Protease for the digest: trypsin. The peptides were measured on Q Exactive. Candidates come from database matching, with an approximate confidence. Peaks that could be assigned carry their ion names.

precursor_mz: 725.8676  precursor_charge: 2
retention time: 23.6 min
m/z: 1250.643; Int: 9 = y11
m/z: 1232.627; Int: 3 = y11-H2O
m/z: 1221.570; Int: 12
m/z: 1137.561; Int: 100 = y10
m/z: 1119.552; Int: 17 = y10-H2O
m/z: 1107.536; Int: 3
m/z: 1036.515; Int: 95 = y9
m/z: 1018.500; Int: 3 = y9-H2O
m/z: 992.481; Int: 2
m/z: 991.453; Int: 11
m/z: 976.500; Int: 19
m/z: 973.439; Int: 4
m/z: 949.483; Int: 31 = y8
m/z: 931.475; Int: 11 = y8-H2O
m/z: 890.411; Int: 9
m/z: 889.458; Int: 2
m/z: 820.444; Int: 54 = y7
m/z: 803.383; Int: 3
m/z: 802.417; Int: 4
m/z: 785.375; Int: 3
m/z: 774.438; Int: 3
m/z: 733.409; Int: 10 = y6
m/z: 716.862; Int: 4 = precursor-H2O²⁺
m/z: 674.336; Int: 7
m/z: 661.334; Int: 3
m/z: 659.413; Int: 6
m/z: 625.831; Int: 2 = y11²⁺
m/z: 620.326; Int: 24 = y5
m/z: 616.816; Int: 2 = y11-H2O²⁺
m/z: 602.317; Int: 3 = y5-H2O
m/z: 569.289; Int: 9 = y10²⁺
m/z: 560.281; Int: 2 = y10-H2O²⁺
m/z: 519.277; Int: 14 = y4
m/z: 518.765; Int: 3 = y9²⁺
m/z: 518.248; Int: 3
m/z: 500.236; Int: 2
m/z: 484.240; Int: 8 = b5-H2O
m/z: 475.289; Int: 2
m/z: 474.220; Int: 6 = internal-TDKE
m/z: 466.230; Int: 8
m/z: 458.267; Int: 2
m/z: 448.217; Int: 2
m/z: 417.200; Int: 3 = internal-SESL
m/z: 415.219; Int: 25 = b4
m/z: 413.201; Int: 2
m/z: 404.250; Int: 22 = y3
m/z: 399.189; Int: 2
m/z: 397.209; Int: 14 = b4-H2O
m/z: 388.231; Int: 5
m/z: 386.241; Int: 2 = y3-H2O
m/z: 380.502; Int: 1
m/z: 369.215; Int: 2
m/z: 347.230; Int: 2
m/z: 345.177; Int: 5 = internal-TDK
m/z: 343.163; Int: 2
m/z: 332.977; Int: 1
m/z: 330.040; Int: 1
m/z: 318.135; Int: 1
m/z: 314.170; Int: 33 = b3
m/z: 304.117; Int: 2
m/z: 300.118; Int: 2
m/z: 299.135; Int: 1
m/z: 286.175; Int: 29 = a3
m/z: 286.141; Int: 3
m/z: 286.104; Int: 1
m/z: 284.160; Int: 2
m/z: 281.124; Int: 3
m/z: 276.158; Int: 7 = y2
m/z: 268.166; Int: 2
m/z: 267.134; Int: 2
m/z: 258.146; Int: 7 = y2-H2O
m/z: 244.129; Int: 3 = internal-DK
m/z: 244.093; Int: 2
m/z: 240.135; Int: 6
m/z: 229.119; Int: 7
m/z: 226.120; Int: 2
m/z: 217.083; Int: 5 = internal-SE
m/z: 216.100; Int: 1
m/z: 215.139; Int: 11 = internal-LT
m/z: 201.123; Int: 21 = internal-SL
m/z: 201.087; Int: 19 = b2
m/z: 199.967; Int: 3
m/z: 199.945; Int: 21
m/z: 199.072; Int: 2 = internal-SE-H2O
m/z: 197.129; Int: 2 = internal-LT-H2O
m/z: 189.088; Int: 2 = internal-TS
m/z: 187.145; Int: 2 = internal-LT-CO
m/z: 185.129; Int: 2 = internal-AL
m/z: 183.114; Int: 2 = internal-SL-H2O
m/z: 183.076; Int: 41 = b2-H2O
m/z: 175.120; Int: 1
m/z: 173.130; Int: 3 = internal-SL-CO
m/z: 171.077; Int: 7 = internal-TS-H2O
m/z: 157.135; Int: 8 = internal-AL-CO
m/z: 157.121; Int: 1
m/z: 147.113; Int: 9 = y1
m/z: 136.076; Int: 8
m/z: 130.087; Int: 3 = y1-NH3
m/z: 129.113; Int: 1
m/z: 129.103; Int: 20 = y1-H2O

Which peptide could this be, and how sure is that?
[+42.0106]-SALTSESLTDKEK
ID confidence: secure

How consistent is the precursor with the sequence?
The theoretical m/z is 725.8672, which gives an error of +0.5 ppm.

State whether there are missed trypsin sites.
The chain stayed uncut after K11, which makes 1.

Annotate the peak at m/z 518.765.
The ion at m/z 518.765 is y9²⁺, corresponding to the last 9 residues (SESLTDKEK), charge 2+.

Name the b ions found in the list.
b2, b3 and b4.